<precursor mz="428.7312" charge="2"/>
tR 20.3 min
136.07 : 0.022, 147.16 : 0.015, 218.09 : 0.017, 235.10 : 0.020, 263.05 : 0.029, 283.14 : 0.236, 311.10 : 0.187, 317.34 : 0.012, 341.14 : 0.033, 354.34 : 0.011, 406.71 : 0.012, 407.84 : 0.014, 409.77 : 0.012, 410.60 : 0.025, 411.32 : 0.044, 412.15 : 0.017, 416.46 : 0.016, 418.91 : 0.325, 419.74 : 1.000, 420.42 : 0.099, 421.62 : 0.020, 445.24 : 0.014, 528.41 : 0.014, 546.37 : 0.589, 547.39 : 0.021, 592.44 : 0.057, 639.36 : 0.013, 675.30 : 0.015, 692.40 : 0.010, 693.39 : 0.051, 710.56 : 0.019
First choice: YFTQVAK
Confidence in the match: 0.99
Not ruled out: nothing close
Mods: none; Chemical formula: C41H61N9O11; Monoisotopic mass: 855.4491 Da; Precursor mass error: -1.4 ppm; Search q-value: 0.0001; Precursor neutral mass: 855.448 Da; Order taken from the database: Y1-F2, T3-V5, A6-K7
Fragment assignments:
- 218.09: y2+
- 283.14: a2+
- 311.10: b2+
- 419.74: prec-H2O++
- 420.42: prec-NH3++
- 546.37: y5+
- 547.39: y5+ isotope

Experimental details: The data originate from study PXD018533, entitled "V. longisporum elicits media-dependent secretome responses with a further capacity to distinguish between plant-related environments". Sample origin: Verticillium longisporum. Peptides were produced with trypsin as the protease. The fragmentation method was CID, and the measurements were made on LTQ Orbitrap Velos. Fragments were measured at unit resolution, so match them within 0.5 m/z.